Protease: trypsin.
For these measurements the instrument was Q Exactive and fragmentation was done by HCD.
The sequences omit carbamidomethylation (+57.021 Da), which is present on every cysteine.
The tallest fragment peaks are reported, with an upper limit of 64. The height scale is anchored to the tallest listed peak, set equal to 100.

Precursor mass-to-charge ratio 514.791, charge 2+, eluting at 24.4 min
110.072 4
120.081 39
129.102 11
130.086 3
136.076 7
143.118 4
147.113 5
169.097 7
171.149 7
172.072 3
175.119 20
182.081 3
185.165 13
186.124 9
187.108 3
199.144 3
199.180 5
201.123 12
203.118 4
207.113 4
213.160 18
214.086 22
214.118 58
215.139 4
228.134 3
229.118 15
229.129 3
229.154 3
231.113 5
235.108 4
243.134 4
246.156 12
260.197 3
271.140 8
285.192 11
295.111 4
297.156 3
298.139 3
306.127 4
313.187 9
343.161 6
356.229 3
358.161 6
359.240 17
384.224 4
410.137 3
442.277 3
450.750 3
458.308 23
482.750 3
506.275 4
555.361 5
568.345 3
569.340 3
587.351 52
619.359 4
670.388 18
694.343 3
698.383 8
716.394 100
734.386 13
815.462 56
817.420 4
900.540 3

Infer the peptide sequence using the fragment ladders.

Charge 2+ and m/z 514.791 put the neutral mass of the precursor at 1027.567 Da.

In the y series, reading runs from the C-terminus and begins at water plus a proton (19.018):
y1 175.119: +156.101 = R
y2 246.156: +71.037 = A
y3 359.240: +113.084 = L/I
y4 458.308: +99.068 = V
y5 587.351: +129.043 = E
y6 716.394: +129.043 = E
y7 815.462: +99.068 = V
Between the last y ion and the whole peptide (MH+): 213.11 = a gap (could be G + R, or N + V, in either order)

Take a proton (1.007) as the start and read the b series from the N-terminus:
b? 214.118: +213.111 = a gap (could be G + R, or N + V, in either order)
b? 313.187: +99.069 = V

What the steps support is <213.111>VEEVLAR; they leave the rest open. Mass does not tell L from I, so L stands for either.

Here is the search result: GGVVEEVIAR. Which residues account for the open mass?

213.111: GGV, 213.111 by calculation
Peptide mass: 1027.566 Da (calculated).

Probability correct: 99%
Peaks accounted for: VV-CO internal 171.15, y1 175.12, VI-CO internal 185.17, a3 186.12, VV internal 199.14, VE-CO internal 201.12, VI internal 213.16, b3 214.12, VE internal 229.12, y2-NH3 229.13, y2 246.16, a4 285.19, b4 313.19, VEE internal 358.16, y3 359.24, y4 458.31, prec-NH3²⁺ 506.28, y5-H2O 569.34, y5 587.35, y6-H2O 698.38, y6 716.39, y7 815.46